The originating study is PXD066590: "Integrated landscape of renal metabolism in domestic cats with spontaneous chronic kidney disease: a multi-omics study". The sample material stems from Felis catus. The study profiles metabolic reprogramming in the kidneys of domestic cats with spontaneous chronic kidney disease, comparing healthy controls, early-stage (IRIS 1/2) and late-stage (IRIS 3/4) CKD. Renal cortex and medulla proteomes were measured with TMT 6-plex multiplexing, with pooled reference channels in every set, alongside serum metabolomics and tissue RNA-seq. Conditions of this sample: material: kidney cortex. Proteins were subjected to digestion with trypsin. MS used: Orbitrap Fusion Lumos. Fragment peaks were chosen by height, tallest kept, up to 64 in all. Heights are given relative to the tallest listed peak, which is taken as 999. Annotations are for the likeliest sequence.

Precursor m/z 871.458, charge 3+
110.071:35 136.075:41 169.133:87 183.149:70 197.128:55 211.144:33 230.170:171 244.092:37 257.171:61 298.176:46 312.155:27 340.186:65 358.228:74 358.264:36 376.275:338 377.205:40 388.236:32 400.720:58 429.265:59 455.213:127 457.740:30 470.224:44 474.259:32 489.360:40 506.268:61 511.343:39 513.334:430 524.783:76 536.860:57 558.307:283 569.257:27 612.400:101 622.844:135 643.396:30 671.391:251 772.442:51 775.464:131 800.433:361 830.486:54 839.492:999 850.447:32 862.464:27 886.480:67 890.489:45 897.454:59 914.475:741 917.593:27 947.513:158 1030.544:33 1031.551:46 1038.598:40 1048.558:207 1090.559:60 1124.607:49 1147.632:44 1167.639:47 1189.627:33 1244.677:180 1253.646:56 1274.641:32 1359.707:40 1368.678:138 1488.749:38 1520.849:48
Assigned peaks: b(6) 914.475, y(2) 513.334, b(5) 800.433, y(1) 376.275, b(3) 558.307, b(4) 671.391, y(7) 1048.558, y(9) 1244.677, tag ion 230.170, y(6) 947.513, b(10) 1368.678, y(9)^2 622.844, y(4) 775.464, int PLED 455.213, y(3) 612.400, int PV-28 169.133, y(7)^2 524.783, b(1) 358.228, int PL-28 183.149, a(6) 886.480, int PLE 340.186, y(2)^2 257.171, b(2) 429.265, b(6)-17 897.454, b(9) 1253.646, int PV 197.128, a(5) 772.442, b(8) 1124.607, int PVT 298.176, y(5) 890.489, y(8) 1147.632, int PVTGD 470.224, Imm-Y 136.075, y(10) 1359.707, y(11) 1488.749, int EN 244.092, y(1)-18 358.264, Imm-H 110.071, y(7)-18 1030.544, int PL 211.144, y(4)^2 388.236, y(6)^2 474.259, a(4) 643.396, int DPV 312.155
ID: (+229.16)-QAEIENPLEDPVTGDYVHK(+229.16) 0.99
PTMs: a TMT 6/10/11-plex tag on the N-terminus and a TMT 6/10/11-plex tag on K19
Monoisotopic mass: 2611.3535 Da
Matched intensity: 74%
Source protein: V-type proton ATPase subunit a (ATP6V0A1, A0ABI7X4V1)
Position in protein: 199-217
Organism: Felis catus
Measured neutral mass: 2611.352 Da
Order not shown by the fragments: P7-L8